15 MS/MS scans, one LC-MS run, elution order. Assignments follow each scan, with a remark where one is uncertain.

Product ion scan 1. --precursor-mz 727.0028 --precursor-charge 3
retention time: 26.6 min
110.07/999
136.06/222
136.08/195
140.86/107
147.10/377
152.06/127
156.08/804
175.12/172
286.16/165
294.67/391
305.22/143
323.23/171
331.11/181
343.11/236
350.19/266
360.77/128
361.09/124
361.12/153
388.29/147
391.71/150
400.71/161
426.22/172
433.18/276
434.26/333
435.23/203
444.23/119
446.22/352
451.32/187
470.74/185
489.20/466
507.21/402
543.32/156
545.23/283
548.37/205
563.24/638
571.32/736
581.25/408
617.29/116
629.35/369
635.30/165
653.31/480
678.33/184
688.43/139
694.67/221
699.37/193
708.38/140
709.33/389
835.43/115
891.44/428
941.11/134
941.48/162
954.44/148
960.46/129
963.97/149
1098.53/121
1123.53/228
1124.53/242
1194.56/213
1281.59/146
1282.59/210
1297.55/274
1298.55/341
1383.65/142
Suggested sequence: (tmtpro)-EHQTSAYS(ph)PPRAGQEH (confidence 0.98)
Chemical formula: C83[13C]7H137N26[15N]2O33P
Ion assignments: 156.08 [y1] | 891.44 [y8] | 446.22 [y8²⁺] | 434.26 [b1] | 571.32 [b2] | 286.16 [b2²⁺] | 699.37 [b3] | 350.19 [b3²⁺] | 400.71 [b4²⁺] | 444.23 [b5²⁺] | 960.46 [y9-H3PO4] | 1123.53 [y10-H3PO4] | 1194.56 [y11-H3PO4] | 1281.59 [y12-H3PO4] | 391.71 [b4-H2O²⁺] | 435.23 [b5-H2O²⁺] | 470.74 [b6-H2O²⁺] | 543.32 [a2] | 110.07 [imm. H] | 136.08 [imm. Y] | 305.22 [intact tag] | 1124.53 [y10-H3PO4 13C] | 1282.59 [y12-H3PO4 13C]

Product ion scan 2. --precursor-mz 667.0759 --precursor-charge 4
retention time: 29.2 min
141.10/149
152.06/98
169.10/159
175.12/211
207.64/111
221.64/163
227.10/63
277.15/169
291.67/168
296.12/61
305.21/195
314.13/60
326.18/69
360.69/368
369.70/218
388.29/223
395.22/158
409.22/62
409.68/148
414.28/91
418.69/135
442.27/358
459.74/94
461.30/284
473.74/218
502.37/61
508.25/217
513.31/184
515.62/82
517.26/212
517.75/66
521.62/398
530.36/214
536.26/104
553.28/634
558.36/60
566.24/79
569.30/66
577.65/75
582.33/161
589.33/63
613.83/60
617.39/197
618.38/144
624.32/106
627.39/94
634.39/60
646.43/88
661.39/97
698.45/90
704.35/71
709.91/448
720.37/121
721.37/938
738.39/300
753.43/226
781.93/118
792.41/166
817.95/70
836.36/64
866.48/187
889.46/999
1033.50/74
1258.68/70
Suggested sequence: (tmtpro)-HAS(ph)SS(ph)PESPK(tmtpro)PAPAPGSHR (confidence 0.85); else (tmtpro)-HAS(ph)S(ph)SPESPK(tmtpro)PAPAPGSHR (confidence 0.10); else (tmtpro)-HASS(ph)S(ph)PESPK(tmtpro)PAPAPGSHR (confidence 0.05)
Too few site-determining ions to place the modification firmly.
Chemical formula: C96[13C]14H177N29[15N]4O39P2
Ion assignments (top candidate): 175.12 [y1] | 553.28 [y5] | 277.15 [y5²⁺] | 624.32 [y6] | 721.37 [y7] | 792.41 [y8] | 889.46 [y9] | 661.39 [y10²⁺] | 709.91 [y11²⁺] | 753.43 [y12²⁺] | 817.95 [y13²⁺] | 866.48 [y14²⁺] | 442.27 [b1] | 221.64 [b1²⁺] | 513.31 [b2] | 536.26 [y5-NH3] | 704.35 [y7-NH3] | 582.33 [b3-H3PO4] | 291.67 [b3-H3PO4²⁺] | 836.36 [b5-H3PO4] | 418.69 [b5-H3PO4²⁺] | 414.28 [a1] | 141.10 [PA-CO internal] | 169.10 [PA internal] | 227.10 [PE internal] | 296.12 [PES-H2O internal] | 314.13 [PES internal] | 502.37 [PK(tmtpro)-CO internal] | 530.36 [PK(tmtpro) internal] | 617.39 [SPK(tmtpro) internal] | 698.45 [PK(tmtpro)PA internal] | 305.21 [intact tag]

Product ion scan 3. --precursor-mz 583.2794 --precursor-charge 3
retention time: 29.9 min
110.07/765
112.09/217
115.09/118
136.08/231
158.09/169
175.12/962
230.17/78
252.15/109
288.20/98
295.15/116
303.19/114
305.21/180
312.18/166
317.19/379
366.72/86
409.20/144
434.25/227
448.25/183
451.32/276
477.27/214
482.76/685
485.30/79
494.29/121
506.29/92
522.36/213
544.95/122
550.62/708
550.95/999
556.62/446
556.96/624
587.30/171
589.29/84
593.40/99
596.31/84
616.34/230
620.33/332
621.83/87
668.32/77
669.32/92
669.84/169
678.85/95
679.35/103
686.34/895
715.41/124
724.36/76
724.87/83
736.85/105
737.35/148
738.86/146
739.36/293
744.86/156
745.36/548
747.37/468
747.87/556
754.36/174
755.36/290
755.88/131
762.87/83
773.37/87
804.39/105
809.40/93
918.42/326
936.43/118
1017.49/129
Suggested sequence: (tmtpro)-GDRVYS(ph)PYNHR (confidence 0.99)
Chemical formula: C67[13C]7H112N21[15N]2O24P
Ion assignments: 175.12 [y1] | 312.18 [y2] | 589.29 [y4] | 686.34 [y5] | 477.27 [b2] | 317.19 [b3²⁺] | 366.72 [b4²⁺] | 448.25 [b5²⁺] | 158.09 [y1-NH3] | 409.20 [y3-NH3] | 669.32 [y5-NH3] | 755.36 [y6-H3PO4] | 918.42 [y7-H3PO4] | 1017.49 [y8-H3PO4] | 587.30 [y9-H3PO4²⁺] | 616.34 [b3-NH3] | 715.41 [b4-NH3] | 482.76 [b6-H3PO4²⁺] | 669.84 [b9-H3PO4²⁺] | 550.62 [precursor-H3PO4³⁺] | 110.07 [imm. H] | 112.09 [imm. R-NH3] | 136.08 [imm. Y] | 305.21 [intact tag] | 550.95 [precursor-H3PO4³⁺ 13C]

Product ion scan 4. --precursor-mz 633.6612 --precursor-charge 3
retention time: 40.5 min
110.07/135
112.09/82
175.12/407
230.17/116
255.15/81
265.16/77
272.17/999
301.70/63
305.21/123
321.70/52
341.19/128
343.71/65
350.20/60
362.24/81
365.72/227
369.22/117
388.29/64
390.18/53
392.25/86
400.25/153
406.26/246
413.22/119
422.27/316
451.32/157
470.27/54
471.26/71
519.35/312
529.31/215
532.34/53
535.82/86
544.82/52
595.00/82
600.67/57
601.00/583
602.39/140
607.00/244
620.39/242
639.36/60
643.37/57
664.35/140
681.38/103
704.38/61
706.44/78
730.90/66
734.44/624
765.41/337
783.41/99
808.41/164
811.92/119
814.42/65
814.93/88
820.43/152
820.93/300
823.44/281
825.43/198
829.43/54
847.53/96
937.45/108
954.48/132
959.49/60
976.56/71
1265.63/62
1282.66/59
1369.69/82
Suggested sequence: (tmtpro)-TITNLEGSPSRS(ph)PR (confidence 0.95)
Chemical formula: C70[13C]7H133N22[15N]2O29P
Ion assignments: 175.12 [y1] | 272.17 [y2] | 390.18 [y6²⁺] | 406.26 [b1] | 519.35 [b2] | 620.39 [b3] | 734.44 [b4] | 847.53 [b5] | 976.56 [b6] | 730.90 [b11²⁺] | 255.15 [y2-NH3] | 341.19 [y3-H3PO4] | 681.38 [y6-H3PO4] | 825.43 [y8-H3PO4] | 413.22 [y8-H3PO4²⁺] | 954.48 [y9-H3PO4] | 1282.66 [y12-H3PO4] | 602.39 [b3-H2O] | 765.41 [b12-H3PO4²⁺] | 706.44 [a4] | 601.00 [precursor-H3PO4³⁺] | 112.09 [imm. R-NH3] | 305.21 [intact tag]

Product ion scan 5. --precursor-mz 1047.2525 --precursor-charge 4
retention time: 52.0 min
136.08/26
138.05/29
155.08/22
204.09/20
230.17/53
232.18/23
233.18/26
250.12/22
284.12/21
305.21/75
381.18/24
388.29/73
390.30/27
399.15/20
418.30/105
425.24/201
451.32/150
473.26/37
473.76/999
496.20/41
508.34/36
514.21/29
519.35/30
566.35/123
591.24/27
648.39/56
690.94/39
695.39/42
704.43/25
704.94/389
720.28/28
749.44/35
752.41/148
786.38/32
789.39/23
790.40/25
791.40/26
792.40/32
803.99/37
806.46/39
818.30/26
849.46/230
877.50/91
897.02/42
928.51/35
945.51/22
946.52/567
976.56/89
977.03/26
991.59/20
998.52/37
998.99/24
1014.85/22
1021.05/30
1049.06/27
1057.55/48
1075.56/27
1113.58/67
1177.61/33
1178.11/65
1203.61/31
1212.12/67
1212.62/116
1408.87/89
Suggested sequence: (tmtpro)-ITETGAVK(tmtpro)PTGEC(cam)SGEQS(ph)PDTNYEPPGEDK(tmtpro) (confidence 0.95)
Chemical formula: C156[13C]21H281N38[15N]6O67PS
Ion assignments: 451.32 [y1] | 566.35 [y2] | 695.39 [y3] | 752.41 [y4] | 849.46 [y5] | 425.24 [y5²⁺] | 946.52 [y6] | 473.76 [y6²⁺] | 1075.56 [y7] | 418.30 [b1] | 519.35 [b2] | 648.39 [b3] | 749.44 [b4] | 806.46 [b5] | 877.50 [b6] | 976.56 [b7] | 1408.87 [b8] | 704.94 [b8²⁺] | 803.99 [b10²⁺] | 897.02 [b12²⁺] | 977.03 [b13²⁺] | 1049.06 [b15²⁺] | 1113.58 [b16²⁺] | 1177.61 [b17²⁺] | 928.51 [y6-H2O] | 1057.55 [y7-H2O] | 1212.12 [b18-H3PO4²⁺] | 390.30 [a1] | 155.08 [PG internal] | 284.12 [PGE internal] | 381.18 [EPPG internal] | 399.15 [PGED internal] | 496.20 [PPGED internal] | 591.24 [PDTNY internal] | 720.28 [PDTNYE internal] | 136.08 [imm. Y] | 305.21 [intact tag] | 1178.11 [b17²⁺ 13C] | 1212.62 [b18-H3PO4²⁺ 13C]

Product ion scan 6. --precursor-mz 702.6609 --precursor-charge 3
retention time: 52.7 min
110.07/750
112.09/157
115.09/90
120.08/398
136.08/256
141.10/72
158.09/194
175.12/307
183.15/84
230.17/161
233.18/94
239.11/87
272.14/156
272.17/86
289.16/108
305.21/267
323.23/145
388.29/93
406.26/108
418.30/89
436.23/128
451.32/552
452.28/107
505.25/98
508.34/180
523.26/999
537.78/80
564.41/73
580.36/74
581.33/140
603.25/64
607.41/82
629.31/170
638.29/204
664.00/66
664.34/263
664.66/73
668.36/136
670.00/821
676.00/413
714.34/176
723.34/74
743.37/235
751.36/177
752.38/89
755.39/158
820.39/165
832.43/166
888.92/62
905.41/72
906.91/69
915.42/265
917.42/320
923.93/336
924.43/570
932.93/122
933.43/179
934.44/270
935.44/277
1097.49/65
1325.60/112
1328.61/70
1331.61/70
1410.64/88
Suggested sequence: (tmtpro)-FESSYRNS(ph)LDSFGGR (confidence 0.99)
Chemical formula: C82[13C]7H134N23[15N]2O32P
Ion assignments: 175.12 [y1] | 289.16 [y3] | 436.23 [y4] | 523.26 [y5] | 638.29 [y6] | 452.28 [b1] | 581.33 [b2] | 668.36 [b3] | 755.39 [b4] | 537.78 [b6²⁺] | 158.09 [y1-NH3] | 272.14 [y3-NH3] | 505.25 [y5-H2O] | 820.39 [y8-H3PO4] | 934.44 [y9-H3PO4] | 714.34 [y13-H3PO4²⁺] | 629.31 [b8-H3PO4²⁺] | 743.37 [b10-H3PO4²⁺] | 888.92 [b13-H3PO4²⁺] | 670.00 [precursor-H3PO4³⁺] | 112.09 [imm. R-NH3] | 120.08 [imm. F] | 136.08 [imm. Y] | 305.21 [intact tag] | 935.44 [y9-H3PO4 13C]

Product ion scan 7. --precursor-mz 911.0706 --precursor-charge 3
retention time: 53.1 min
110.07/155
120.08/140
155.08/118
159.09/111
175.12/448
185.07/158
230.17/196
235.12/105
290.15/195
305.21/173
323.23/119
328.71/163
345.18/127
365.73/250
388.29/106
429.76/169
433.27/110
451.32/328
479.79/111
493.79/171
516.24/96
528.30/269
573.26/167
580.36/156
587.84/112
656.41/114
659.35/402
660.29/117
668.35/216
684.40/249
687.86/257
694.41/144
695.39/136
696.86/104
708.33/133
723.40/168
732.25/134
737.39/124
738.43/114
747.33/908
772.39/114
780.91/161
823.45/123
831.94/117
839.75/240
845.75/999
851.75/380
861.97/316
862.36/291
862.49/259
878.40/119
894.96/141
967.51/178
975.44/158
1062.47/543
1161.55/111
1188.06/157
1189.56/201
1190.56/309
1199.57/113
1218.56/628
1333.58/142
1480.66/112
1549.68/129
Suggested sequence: (tmtpro)-RTVS(ph)QQS(ph)FDGVSLDSSGPEDR (confidence 0.80); else (tmtpro)-RT(ph)VSQQS(ph)FDGVSLDSSGPEDR (confidence 0.15)
Too few site-determining ions to place the modification firmly.
Ion assignments (top candidate): 175.12 [y1] | 290.15 [y2] | 516.24 [y4] | 573.26 [y5] | 660.29 [y6] | 747.33 [y7] | 862.36 [y8] | 975.44 [y9] | 1062.47 [y10] | 1161.55 [y11] | 1218.56 [y12] | 1333.58 [y13] | 1480.66 [y14] | 1549.68 [y15-H3PO4] | 365.73 [b4-H3PO4²⁺] | 429.76 [b5-H3PO4²⁺] | 493.79 [b6-H3PO4²⁺] | 708.33 [b9-H3PO4²⁺] | 878.40 [precursor-H3PO4³⁺] | 120.08 [imm. F] | 305.21 [intact tag]

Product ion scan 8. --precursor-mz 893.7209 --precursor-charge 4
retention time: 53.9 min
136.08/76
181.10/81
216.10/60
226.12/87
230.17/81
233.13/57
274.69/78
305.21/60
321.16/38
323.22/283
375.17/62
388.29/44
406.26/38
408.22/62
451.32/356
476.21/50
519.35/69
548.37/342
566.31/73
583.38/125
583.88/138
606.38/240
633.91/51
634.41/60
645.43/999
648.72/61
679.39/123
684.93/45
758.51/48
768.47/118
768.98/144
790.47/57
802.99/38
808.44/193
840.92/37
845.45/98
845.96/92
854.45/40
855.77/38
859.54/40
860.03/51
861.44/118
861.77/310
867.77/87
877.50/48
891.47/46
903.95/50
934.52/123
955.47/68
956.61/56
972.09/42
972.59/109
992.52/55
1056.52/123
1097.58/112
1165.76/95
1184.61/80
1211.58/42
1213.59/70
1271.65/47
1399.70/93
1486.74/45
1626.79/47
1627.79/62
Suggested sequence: (tmtpro)-SSSLEM(ox)TPYNTPQLS(ph)PATTPANK(tmtpro)K(tmtpro) (confidence 0.98)
Chemical formula: C134[13C]21H255N32[15N]6O52PS
Ion assignments: 451.32 [y1] | 1165.76 [y5] | 583.38 [y5²⁺] | 633.91 [y6²⁺] | 768.47 [y9²⁺] | 566.31 [b3] | 679.39 [b4] | 808.44 [b5] | 955.47 [b6] | 1056.52 [b7] | 802.99 [y10-H3PO4²⁺] | 859.54 [y11-H3PO4²⁺] | 972.09 [y13-H3PO4²⁺] | 891.47 [b6-CH4SO] | 992.52 [b7-CH4SO] | 375.17 [PYN internal] | 476.21 [TPYN internal] | 136.08 [imm. Y] | 305.21 [intact tag] | 583.88 [y5²⁺ 13C] | 634.41 [y6²⁺ 13C] | 768.98 [y9²⁺ 13C]

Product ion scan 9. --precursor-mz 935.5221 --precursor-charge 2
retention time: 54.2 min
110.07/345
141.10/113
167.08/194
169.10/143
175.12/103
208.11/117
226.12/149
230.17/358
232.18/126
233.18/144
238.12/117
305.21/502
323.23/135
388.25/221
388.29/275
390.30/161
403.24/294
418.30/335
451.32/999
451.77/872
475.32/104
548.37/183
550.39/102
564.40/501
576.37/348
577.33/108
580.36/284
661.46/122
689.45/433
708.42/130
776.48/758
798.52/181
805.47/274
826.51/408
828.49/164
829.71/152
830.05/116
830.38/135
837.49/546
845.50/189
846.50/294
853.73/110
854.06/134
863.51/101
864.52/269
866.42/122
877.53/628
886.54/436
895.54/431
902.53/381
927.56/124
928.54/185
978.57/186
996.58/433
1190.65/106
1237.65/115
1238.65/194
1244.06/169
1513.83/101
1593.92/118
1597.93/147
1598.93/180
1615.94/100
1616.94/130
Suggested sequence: (tmtpro)-IGTLHTS(ph)PDLK(tmtpro) (confidence 0.98)
Chemical formula: C68[13C]14H139N16[15N]4O26P
Ion assignments: 451.32 [y1] | 564.40 [y2] | 776.48 [y4] | 418.30 [b1] | 475.32 [b2] | 576.37 [b3] | 689.45 [b4] | 826.51 [b5] | 927.56 [b6] | 845.50 [y5-H3PO4] | 996.58 [b7-H3PO4] | 390.30 [a1] | 548.37 [a3] | 661.46 [a4] | 798.52 [a5] | 886.54 [precursor-H3PO4²⁺] | 110.07 [imm. H] | 305.21 [intact tag]

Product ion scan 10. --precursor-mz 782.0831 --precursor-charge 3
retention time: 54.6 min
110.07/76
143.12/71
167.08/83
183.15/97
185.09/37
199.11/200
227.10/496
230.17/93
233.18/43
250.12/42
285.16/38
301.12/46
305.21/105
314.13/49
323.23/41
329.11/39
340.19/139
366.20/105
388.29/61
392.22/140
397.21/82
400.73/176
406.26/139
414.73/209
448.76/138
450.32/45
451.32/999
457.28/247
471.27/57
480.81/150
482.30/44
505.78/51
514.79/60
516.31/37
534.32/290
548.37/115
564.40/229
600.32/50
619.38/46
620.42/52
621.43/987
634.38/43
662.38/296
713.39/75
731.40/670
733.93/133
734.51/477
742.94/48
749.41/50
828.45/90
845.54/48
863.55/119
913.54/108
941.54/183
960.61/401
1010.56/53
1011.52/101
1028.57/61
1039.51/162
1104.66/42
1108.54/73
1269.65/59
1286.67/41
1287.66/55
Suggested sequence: (tmtpro)-TQQS(ph)PISNGSPELGIK(tmtpro) (confidence 0.99)
Chemical formula: C86[13C]14H169N22[15N]4O35P
Ion assignments: 451.32 [y1] | 564.40 [y2] | 621.43 [y3] | 734.51 [y4] | 863.55 [y5] | 960.61 [y6] | 480.81 [y6²⁺] | 1104.66 [y8] | 406.26 [b1] | 534.32 [b2] | 662.38 [b3] | 1039.51 [b6] | 845.54 [y5-H2O] | 516.31 [b2-H2O] | 731.40 [b4-H3PO4] | 828.45 [b5-H3PO4] | 941.54 [b6-H3PO4] | 1028.57 [b7-H3PO4] | 1108.54 [b7-H2O] | 1286.67 [b10-H3PO4] | 634.38 [a3] | 1011.52 [a6] | 167.08 [SP-H2O internal] | 185.09 [SP internal] | 199.11 [PE-CO internal] | 227.10 [PE internal] | 314.13 [SPE internal] | 340.19 [PEL internal] | 397.21 [PELG internal] | 305.21 [intact tag]

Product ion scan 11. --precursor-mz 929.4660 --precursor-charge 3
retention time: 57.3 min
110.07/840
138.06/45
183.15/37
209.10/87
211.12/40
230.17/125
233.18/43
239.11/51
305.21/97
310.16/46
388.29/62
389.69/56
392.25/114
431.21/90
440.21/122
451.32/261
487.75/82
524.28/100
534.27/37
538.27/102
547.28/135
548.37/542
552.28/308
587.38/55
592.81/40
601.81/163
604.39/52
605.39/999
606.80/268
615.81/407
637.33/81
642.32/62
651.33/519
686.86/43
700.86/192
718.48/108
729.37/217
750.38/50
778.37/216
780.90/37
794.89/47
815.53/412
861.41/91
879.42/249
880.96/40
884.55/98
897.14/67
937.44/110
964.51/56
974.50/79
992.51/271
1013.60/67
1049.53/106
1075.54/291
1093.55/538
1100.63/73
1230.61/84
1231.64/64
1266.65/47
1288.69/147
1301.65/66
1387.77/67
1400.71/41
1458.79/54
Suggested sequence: (tmtpro)-SC(cam)PETLTHAVGMSES(ph)PIGPK(tmtpro) (confidence 0.95)
Chemical formula: C104[13C]14H195N26[15N]4O40PS2
Ion assignments: 451.32 [y1] | 548.37 [y2] | 605.39 [y3] | 718.48 [y4] | 815.53 [y5] | 392.25 [b1] | 552.28 [b2] | 778.37 [b4] | 879.42 [b5] | 992.51 [b6] | 1093.55 [b7] | 1230.61 [b8] | 615.81 [b8²⁺] | 1301.65 [b9] | 651.33 [b9²⁺] | 1400.71 [b10] | 700.86 [b10²⁺] | 729.37 [b11²⁺] | 794.89 [b12²⁺] | 587.38 [y3-H2O] | 884.55 [y6-H3PO4] | 964.51 [y6-H2O] | 1013.60 [y7-H3PO4] | 547.28 [y7-H2O²⁺] | 1100.63 [y8-H3PO4] | 1288.69 [y10-H3PO4] | 1387.77 [y11-H3PO4] | 1458.79 [y12-H3PO4] | 534.27 [b2-H2O] | 861.41 [b5-H2O] | 974.50 [b6-H2O] | 1075.54 [b7-H2O] | 606.80 [b8-H2O²⁺] | 642.32 [b9-H2O²⁺] | 937.44 [b15-H3PO4²⁺] | 524.28 [a2] | 750.38 [a4] | 209.10 [HA internal] | 211.12 [TH-CO internal] | 239.11 [TH internal] | 110.07 [imm. H] | 305.21 [intact tag]

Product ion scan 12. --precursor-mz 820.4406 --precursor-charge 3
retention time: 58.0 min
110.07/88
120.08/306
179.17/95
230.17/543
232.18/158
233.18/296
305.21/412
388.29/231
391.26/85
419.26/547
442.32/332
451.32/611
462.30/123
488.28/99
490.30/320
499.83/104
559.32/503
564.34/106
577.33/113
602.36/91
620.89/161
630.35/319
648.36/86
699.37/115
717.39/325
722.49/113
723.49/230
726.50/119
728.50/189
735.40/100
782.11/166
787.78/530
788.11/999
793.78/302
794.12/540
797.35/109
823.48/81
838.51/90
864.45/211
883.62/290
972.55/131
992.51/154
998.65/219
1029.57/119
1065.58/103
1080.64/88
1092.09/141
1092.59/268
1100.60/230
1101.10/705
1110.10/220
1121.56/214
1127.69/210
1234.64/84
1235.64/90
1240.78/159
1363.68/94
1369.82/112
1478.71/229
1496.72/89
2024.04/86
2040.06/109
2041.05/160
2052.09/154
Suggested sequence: (tmtpro)-NASAS(ph)FQELEDK(tmtpro)K(tmtpro) (confidence 0.95)
Chemical formula: C86[13C]21H175N20[15N]6O36P
Ion assignments: 451.32 [y1] | 883.62 [y2] | 442.32 [y2²⁺] | 998.65 [y3] | 499.83 [y3²⁺] | 1127.69 [y4] | 564.34 [y4²⁺] | 1240.78 [y5] | 620.89 [y5²⁺] | 1369.82 [y6] | 2041.05 [y12] | 419.26 [b1] | 490.30 [b2] | 577.33 [b3] | 648.36 [b4] | 2024.04 [y12-NH3] | 559.32 [b3-H2O] | 630.35 [b4-H2O] | 717.39 [b5-H3PO4] | 797.35 [b5-H2O] | 864.45 [b6-H3PO4] | 992.51 [b7-H3PO4] | 1121.56 [b8-H3PO4] | 1234.64 [b9-H3PO4] | 1363.68 [b10-H3PO4] | 1478.71 [b11-H3PO4] | 391.26 [a1] | 462.30 [a2] | 787.78 [precursor-H3PO4³⁺] | 120.08 [imm. F] | 305.21 [intact tag] | 788.11 [precursor-H3PO4³⁺ 13C] | 1235.64 [b9-H3PO4 13C]

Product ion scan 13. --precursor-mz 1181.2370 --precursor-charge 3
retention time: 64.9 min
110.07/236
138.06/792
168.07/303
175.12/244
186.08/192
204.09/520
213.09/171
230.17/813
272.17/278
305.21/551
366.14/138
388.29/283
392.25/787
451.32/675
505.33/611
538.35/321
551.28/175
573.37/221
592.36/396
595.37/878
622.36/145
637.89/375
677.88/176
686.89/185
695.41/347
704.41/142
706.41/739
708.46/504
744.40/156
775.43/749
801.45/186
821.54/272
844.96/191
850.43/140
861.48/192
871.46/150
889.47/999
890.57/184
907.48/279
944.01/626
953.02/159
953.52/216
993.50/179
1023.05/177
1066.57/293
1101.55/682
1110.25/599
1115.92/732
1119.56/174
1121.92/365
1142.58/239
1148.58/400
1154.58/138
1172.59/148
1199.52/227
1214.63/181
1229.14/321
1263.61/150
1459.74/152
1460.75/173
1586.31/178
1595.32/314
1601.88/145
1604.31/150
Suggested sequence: (tmtpro)-SLSNS(ph)NPDISGTPTSPDDEVRS(ph)IIGSK(tmtpro) (confidence 0.98)
Chemical formula: C130[13C]14H241N35[15N]4O59P2
Ion assignments: 451.32 [y1] | 538.35 [y2] | 595.37 [y3] | 708.46 [y4] | 821.54 [y5] | 622.36 [y8²⁺] | 686.89 [y9²⁺] | 744.40 [y10²⁺] | 850.43 [y12²⁺] | 392.25 [b1] | 505.33 [b2] | 592.36 [b3] | 706.41 [b4] | 1199.52 [b8] | 890.57 [y6-H3PO4] | 573.37 [y8-H3PO4²⁺] | 637.89 [y9-H3PO4²⁺] | 677.88 [y9-H2O²⁺] | 695.41 [y10-H3PO4²⁺] | 1601.88 [y12-H3PO4] | 801.45 [y12-H3PO4²⁺] | 844.96 [y13-H3PO4²⁺] | 944.01 [y15-H3PO4²⁺] | 1023.05 [y17-H3PO4²⁺] | 1066.57 [y18-H3PO4²⁺] | 1229.14 [y21-H3PO4²⁺] | 775.43 [b5-H3PO4] | 889.47 [b6-H3PO4] | 1101.55 [b8-H3PO4] | 1214.63 [b9-H3PO4] | 1459.74 [b12-H3PO4] | 1148.58 [precursor-H3PO4³⁺] | 213.09 [PD internal] | 305.21 [intact tag] | 1460.75 [b12-H3PO4 13C]

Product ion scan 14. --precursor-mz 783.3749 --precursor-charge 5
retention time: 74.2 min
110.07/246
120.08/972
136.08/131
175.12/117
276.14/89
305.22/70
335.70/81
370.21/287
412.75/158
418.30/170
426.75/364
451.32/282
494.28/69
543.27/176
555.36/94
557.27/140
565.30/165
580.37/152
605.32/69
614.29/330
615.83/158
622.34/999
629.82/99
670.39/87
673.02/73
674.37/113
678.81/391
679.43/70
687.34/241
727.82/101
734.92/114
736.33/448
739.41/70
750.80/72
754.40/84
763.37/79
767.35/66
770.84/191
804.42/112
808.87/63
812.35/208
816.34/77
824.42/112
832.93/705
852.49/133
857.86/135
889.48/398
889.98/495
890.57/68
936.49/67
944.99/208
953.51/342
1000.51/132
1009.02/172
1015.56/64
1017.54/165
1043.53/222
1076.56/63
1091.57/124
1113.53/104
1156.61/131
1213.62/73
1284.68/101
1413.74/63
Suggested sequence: (tmtpro)-LHDS(ph)LYNEDC(cam)TFQQLGTYIHSIRDPVHNR (confidence 0.99)
Chemical formula: C161[13C]7H256N47[15N]2O55PS
Ion assignments: 175.12 [y1] | 622.34 [y5] | 615.83 [y10²⁺] | 804.42 [y13²⁺] | 832.93 [y14²⁺] | 889.48 [y15²⁺] | 953.51 [y16²⁺] | 1017.54 [y17²⁺] | 418.30 [b1] | 555.36 [b2] | 670.39 [b3] | 335.70 [b3²⁺] | 1113.53 [b6] | 557.27 [b6²⁺] | 614.29 [b7²⁺] | 678.81 [b8²⁺] | 736.33 [b9²⁺] | 816.34 [b10²⁺] | 605.32 [y5-NH3] | 1076.56 [y9-NH3] | 1213.62 [y10-NH3] | 824.42 [y14-NH3²⁺] | 944.99 [y16-NH3²⁺] | 1009.02 [y17-NH3²⁺] | 739.41 [b4-H3PO4] | 370.21 [b4-H3PO4²⁺] | 852.49 [b5-H3PO4] | 426.75 [b5-H3PO4²⁺] | 1015.56 [b6-H3PO4] | 565.30 [b7-H3PO4²⁺] | 629.82 [b8-H3PO4²⁺] | 687.34 [b9-H3PO4²⁺] | 727.82 [b9-NH3²⁺] | 767.35 [b10-H3PO4²⁺] | 857.86 [b11-H2O²⁺] | 276.14 [FQ internal] | 494.28 [HSIR internal] | 110.07 [imm. H] | 120.08 [imm. F] | 136.08 [imm. Y] | 305.22 [intact tag] | 889.98 [y15²⁺ 13C]

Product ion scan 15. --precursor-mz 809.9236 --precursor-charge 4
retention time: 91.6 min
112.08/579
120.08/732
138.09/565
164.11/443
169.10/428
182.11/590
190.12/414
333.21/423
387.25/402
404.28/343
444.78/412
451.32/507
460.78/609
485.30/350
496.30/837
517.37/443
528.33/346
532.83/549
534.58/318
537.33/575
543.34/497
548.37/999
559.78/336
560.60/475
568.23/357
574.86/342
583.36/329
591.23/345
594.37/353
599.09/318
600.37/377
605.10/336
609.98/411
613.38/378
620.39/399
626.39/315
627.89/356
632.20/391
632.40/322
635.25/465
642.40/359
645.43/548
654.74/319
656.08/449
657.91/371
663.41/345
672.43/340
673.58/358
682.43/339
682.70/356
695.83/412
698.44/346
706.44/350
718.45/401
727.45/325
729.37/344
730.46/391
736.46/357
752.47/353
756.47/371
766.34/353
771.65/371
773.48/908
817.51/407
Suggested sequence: (tmtpro)-VLQQFAAC(cam)FLETLPAQEEQT(ph)PK(tmtpro) (confidence 0.80); else (tmtpro)-VLQQFAAC(cam)FLET(ph)LPAQEEQTPK(tmtpro) (confidence 0.10)
Too few site-determining ions to place the modification firmly.
Ion assignments (top candidate): 451.32 [y1] | 548.37 [y2] | 404.28 [b1] | 517.37 [b2] | 645.43 [b3] | 773.48 [b4] | 120.08 [imm. F]

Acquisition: Sample origin: Homo sapiens. The study asks how 3D spheroid culture, which mimics malignant peritoneal effusion, changes the proteome and phosphoproteome of high grade endometrial carcinoma cells, and whether the kinase MAPK14 (p38a) is needed for these changes. Wild type and MAPK14 knockout HEC-50B cells were grown as 2D monolayers or 3D spheroids for 12 days in biological triplicate, then TMTpro 16plex labelled and pooled. These runs are the phosphopeptide-enriched fractions of the pooled plex. Sample conditions: strain: HEC-50B; material: cells; time: 12 days culture; extract: phosphopeptides (Fe-NTA enrichment); mixed conditions: wild type and MAPK14 knockout, 2D monolayer and 3D spheroid; fraction: 3. Proteolysis was carried out with trypsin. Data were collected with HCD fragmentation on Orbitrap Exploris 480.